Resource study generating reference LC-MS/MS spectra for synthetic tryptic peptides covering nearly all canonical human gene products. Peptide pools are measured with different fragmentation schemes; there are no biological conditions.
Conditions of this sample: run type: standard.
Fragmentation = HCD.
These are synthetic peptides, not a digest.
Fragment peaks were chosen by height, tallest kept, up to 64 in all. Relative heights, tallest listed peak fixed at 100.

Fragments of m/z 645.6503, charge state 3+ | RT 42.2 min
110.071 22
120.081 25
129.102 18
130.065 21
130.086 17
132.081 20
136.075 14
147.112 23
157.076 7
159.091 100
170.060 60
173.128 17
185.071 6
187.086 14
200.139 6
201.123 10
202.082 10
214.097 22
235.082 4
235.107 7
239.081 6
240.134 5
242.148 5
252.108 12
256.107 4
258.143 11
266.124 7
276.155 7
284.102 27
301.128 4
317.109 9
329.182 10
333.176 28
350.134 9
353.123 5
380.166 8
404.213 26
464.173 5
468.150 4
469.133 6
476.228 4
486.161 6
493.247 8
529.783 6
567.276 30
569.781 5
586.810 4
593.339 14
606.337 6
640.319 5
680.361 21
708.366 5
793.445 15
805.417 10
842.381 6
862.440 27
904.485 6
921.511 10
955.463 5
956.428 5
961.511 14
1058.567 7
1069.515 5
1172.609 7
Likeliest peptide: WNSDFINHQIIYAGEK
Confidence: almost certain
Modifications: none
Precursor mass error: -1.6 ppm
Backbone bonds with an ion: 10 of 15
Neutral mass: 1933.929 Da
Order not fixed by the main ion series: W1-N2, S3-I6, H8-Q9
What each peak is:
110.071 → imm H
120.081 → imm F
129.102 → y1-H2O
130.086 → y1-NH3
136.075 → imm Y
147.112 → y1
159.091 → imm W
202.082 → NS internal
235.107 → YA internal
242.148 → QI internal
252.108 → NH internal
258.143 → y2-H2O
266.124 → HQ internal
276.155 → y2
284.102 → b2-NH3
301.128 → b2
317.109 → NSD internal
333.176 → y3
350.134 → SDF internal
380.166 → NHQ internal
404.213 → y4
486.161 → b4-NH3
493.247 → INHQ internal
529.783 → y9^2
567.276 → y5
586.810 → y10^2
680.361 → y6
708.366 → y12-NH3^2
793.445 → y7
1058.567 → y9
1172.609 → y10